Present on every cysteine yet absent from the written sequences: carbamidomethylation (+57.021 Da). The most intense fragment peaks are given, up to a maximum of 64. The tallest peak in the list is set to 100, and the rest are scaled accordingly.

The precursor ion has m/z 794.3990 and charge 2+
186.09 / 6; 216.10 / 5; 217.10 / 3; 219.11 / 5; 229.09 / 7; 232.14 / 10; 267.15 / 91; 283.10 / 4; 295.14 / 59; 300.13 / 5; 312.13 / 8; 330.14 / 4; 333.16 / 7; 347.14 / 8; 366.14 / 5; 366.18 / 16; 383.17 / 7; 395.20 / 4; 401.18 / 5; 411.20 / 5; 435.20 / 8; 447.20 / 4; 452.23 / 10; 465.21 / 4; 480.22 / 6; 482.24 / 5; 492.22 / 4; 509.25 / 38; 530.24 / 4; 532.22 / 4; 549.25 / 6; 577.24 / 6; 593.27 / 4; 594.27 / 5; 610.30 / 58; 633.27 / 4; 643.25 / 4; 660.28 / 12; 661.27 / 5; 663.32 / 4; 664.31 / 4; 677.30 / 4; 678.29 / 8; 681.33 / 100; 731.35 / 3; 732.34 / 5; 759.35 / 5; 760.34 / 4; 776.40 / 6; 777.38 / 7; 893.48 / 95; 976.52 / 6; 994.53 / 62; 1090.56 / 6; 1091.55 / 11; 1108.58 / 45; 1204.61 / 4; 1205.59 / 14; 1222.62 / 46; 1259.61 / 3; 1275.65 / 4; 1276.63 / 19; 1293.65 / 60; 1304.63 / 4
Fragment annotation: 232.14 [y2] | 395.20 [y3] | 452.23 [y4] | 509.25 [y5] | 610.30 [y6] | 681.33 [y7] | 893.48 [y9] | 994.53 [y10] | 1108.58 [y11] | 1222.62 [y12] | 1293.65 [y13] | 295.14 [b2] | 366.18 [b3] | 480.22 [b4] | 594.27 [b5] | 435.20 [y4-NH3] | 492.22 [y5-NH3] | 593.27 [y6-NH3] | 663.32 [y7-H2O] | 664.31 [y7-NH3] | 776.40 [y8-H2O] | 976.52 [y10-H2O] | 1090.56 [y11-H2O] | 1091.55 [y11-NH3] | 1204.61 [y12-H2O] | 1205.59 [y12-NH3] | 1275.65 [y13-H2O] | 1276.63 [y13-NH3] | 577.24 [b5-NH3] | 677.30 [b6-H2O] | 678.29 [b6-NH3] | 267.15 [a2] | 186.09 [AN internal] | 216.10 [NT internal] | 219.11 [FA internal] | 229.09 [NN internal] | 300.13 [ANN internal] | 312.13 [NNT-H2O internal] | 330.14 [NNT internal] | 333.16 [FAN internal] | 401.18 [ANNT internal] | 447.20 [FANN internal]
Peptide: FFANNTVLATGGYGR
Certainty: confident
Other possibilities: none in contention
Molecular formula: C72H106N20O21; Calculated monoisotopic mass: 1586.7841 Da; Matched intensity: 89%

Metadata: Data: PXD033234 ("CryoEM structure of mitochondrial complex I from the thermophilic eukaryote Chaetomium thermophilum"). Sample origin: Thermochaetoides thermophila. The sample: material: purified mitochondrial complex I. Protein digestion was performed with trypsin. Acquisition details: instrument Orbitrap Fusion Lumos, fragmentation HCD.